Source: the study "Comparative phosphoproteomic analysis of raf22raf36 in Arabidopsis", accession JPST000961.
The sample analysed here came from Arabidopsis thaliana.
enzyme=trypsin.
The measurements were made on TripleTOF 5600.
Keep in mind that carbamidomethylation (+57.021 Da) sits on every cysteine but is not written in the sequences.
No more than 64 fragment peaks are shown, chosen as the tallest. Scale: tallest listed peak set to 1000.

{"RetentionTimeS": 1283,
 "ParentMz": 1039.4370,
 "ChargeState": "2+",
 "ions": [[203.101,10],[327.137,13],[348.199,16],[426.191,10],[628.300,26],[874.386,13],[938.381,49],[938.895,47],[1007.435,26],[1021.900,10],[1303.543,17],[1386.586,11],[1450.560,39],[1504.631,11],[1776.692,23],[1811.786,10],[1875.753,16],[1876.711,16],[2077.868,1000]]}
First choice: KKDEEEDNWEM(ox)PGGDVPS, fairly high
Elemental formula: C86H128N22O36S
Calculated mass: 2076.8582 Da
Precursor mass error: +0.6 ppm
Share of listed intensity explained: 16%
Cleavages seen: 5 of 17
Measured neutral mass: 2076.859 Da
Order not shown by the fragments: K1-D7, N8-E10, P12-D15, P17-S18
Annotation: y2 = 203.101; y7 = 628.300; b7 = 874.386; b16++ = 938.381; precursor-CH4SO++ = 1007.435; b10 = 1303.543; b11 = 1450.560; b15 = 1776.692; b16 = 1875.753